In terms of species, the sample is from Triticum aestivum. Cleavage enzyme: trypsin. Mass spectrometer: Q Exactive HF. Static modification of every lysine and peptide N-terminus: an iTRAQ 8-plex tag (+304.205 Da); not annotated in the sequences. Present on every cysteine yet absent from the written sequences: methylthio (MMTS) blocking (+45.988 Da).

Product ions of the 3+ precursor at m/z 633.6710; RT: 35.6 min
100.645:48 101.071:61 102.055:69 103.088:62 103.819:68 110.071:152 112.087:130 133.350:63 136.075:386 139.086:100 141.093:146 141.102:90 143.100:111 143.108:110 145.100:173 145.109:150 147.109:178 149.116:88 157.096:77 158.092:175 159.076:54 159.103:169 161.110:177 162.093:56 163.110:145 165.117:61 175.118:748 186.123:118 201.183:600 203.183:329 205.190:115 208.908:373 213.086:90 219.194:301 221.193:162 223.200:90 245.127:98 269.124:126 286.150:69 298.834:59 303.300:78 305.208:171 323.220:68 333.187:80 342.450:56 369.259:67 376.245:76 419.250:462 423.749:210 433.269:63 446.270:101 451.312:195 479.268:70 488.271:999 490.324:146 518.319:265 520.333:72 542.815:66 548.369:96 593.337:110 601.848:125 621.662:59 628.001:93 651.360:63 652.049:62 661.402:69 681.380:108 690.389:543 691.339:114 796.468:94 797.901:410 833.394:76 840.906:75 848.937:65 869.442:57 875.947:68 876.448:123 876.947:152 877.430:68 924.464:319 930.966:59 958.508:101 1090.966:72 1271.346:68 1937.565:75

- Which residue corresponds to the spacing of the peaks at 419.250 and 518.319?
  Difference 99.069, in line with valine (V) (residue mass 99.068).

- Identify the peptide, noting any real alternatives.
  #1 NVYQDERPFISAR - very high

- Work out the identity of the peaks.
  175.12 y_1; 333.19 y_3; 446.27 y_4; 593.34 y_5; 690.39 y_6; 423.75 y_7 2+; 488.27 y_8 2+; 691.34 y_11 2+; 419.25 b_1; 518.32 b_2; 681.38 b_3; 924.46 b_5; 158.09 y_1-NH3; 958.51 y_8-NH3; 479.27 y_8-H2O 2+; 490.32 a_2; 628.00 precursor-NH3 3+; 101.07 Imm-Q; 102.06 Imm-E; 112.09 Imm-R-NH3; 136.08 Imm-Y; 305.21 whole tag

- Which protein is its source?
  Alanine aminotransferase 2 (CAMPLR22A2D_LOCUS2587, A0A7H4LH89), residues 256 to 268; the same sequence is also encoded elsewhere (other genes: 3).

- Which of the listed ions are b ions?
  b1, b2, b3 and b5.

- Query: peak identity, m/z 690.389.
  The ion y_6 accounts for m/z 690.389: the last 6 residues (PFISAR), charge 1+.